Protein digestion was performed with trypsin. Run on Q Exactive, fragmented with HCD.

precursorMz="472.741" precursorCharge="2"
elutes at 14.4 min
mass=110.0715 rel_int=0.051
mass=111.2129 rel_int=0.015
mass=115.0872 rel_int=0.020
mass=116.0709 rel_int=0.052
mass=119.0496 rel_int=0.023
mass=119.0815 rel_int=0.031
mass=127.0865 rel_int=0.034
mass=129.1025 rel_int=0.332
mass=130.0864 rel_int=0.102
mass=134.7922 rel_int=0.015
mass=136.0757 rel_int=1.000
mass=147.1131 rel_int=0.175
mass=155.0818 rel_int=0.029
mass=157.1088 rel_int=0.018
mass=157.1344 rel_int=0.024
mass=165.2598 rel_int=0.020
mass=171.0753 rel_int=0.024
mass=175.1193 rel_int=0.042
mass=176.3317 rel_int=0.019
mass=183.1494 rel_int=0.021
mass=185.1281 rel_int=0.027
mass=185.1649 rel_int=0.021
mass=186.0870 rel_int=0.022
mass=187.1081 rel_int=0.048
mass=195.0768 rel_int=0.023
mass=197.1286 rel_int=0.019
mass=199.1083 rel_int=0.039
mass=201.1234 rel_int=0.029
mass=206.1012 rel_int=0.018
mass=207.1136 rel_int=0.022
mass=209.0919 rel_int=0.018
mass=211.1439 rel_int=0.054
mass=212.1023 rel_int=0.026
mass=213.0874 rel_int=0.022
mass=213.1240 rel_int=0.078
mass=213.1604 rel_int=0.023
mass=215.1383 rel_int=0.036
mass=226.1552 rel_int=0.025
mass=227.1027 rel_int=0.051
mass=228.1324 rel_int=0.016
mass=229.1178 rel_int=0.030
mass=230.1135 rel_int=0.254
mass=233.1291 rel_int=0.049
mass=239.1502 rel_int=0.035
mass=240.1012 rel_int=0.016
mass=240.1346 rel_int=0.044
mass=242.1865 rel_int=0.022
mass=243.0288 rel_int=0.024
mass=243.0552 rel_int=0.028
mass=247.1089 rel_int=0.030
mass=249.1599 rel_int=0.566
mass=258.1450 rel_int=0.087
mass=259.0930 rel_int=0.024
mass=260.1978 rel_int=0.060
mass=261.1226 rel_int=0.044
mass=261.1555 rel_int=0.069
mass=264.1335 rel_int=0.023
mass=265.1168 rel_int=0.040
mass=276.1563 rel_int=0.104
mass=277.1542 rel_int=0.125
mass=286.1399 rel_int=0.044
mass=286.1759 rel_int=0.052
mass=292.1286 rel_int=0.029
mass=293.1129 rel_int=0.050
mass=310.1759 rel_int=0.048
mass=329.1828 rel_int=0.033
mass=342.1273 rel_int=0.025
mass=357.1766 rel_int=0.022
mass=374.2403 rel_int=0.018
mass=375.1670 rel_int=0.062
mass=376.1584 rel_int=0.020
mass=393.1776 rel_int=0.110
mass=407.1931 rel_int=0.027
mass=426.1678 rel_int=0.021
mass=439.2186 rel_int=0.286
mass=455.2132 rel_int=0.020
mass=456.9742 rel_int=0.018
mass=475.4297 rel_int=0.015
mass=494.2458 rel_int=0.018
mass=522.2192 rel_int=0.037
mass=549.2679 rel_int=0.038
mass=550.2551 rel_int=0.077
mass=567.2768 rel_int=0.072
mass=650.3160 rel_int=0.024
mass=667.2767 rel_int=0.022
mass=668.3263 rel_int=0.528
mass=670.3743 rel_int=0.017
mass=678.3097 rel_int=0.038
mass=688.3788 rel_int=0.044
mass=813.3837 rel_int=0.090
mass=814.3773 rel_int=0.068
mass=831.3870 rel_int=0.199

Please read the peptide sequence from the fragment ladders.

The precursor, m/z 472.741 with charge state 2+, has neutral mass 943.467 Da.

Take water plus a proton (19.018) as the start and read the y series from the C-terminus:
y1 147.1131: +128.0953 = K
y2 276.1563: +129.0432 = E
y3 439.2186: +163.0623 = Y
y4 567.2768: +128.0582 = Q
y5 668.3263: +101.0495 = T
y6 831.3870: +163.0607 = Y
MH+ exceeds the last y ion by 113.09, corresponding to L/I

Spectrum assigned to LYTQYEK (calc. 943.465 Da). These steps cannot tell L from I.

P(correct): 99%
Explained peaks: y_1 at 147.1131; y_2 at 276.1563; y_3 at 439.2186; y_4 at 567.2768; y_5 at 668.3263; y_6 at 831.3870; b_2 at 277.1542; y_1-18 at 129.1025; y_1-17 at 130.0864; y_2-18 at 258.1450; y_4-18 at 549.2679; y_4-17 at 550.2551; y_5-18 at 650.3160; y_6-18 at 813.3837; y_6-18^2+ at 407.1931; a_2 at 249.1599; internal TQ-18 at 212.1023; internal TQ at 230.1135; internal YT-18 at 247.1089; internal QY-28 at 264.1335; internal YT at 265.1168; internal QY at 292.1286; internal YE at 293.1129; internal YTQ-18 at 375.1670; internal YTQ at 393.1776; internal TQYE at 522.2192; imm(Y) at 136.0757